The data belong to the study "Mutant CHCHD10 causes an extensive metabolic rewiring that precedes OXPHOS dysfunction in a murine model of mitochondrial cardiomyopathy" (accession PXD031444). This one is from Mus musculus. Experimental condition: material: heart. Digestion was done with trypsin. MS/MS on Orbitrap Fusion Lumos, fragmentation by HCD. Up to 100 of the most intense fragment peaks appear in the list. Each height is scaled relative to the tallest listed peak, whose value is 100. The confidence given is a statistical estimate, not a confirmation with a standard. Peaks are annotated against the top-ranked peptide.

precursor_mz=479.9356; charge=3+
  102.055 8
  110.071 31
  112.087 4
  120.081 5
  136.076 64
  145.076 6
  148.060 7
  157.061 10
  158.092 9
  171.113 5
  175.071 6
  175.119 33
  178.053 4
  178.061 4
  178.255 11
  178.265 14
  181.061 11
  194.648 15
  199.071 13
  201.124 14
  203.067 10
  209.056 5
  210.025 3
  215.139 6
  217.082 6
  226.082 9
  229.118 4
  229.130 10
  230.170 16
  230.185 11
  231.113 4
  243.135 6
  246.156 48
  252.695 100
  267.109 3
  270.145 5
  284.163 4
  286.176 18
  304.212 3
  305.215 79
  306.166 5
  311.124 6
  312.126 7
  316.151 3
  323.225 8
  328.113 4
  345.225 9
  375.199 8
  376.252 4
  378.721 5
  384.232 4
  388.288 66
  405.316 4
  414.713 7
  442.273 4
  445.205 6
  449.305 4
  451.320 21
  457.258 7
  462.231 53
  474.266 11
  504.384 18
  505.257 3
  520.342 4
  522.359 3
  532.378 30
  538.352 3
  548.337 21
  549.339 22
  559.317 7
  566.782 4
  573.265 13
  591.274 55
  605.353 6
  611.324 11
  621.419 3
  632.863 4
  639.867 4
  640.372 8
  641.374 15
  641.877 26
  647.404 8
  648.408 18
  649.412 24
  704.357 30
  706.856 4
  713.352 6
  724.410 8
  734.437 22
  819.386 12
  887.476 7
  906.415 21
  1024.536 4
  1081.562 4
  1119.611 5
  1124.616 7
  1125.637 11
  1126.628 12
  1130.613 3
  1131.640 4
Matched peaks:
| m/z | ion |
|---|---|
| 175.12 | y1 |
| 246.16 | y2 |
| 375.20 | y3 |
| 462.23 | y4 |
| 591.27 | y5 |
| 704.36 | y6 |
| 819.39 | y7 |
| 906.42 | y8 |
| 532.38 | b2 |
| 734.44 | b4 |
| 158.09 | y1-17 |
| 229.13 | y2-17 |
| 445.21 | y4-17 |
| 573.27 | y5-18 |
| 405.32 | a1 |
| 504.38 | a2 |
| 316.15 | int(SDL) |
| 102.06 | immonium E |
| 112.09 | immonium R-17 |
| 305.22 | cleaved tag |
Candidate: K[+304.2071]VSDLESEAR
Match probability: 0.95
Alternatives: [+304.2071]-KVSDLESEAR, 0.05
The doubt is over which residue is modified.
Elemental formula: C54[13C]7H105N15[15N]2O22; Theoretical neutral mass: 1436.7796 Da; Precursor error: +3.8 ppm; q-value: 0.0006; Source protein: Laminin subunit gamma-1 (Lamc1, P02468); Measured neutral mass: 1436.785 Da; Order not fixed by the main ion series: K1-V2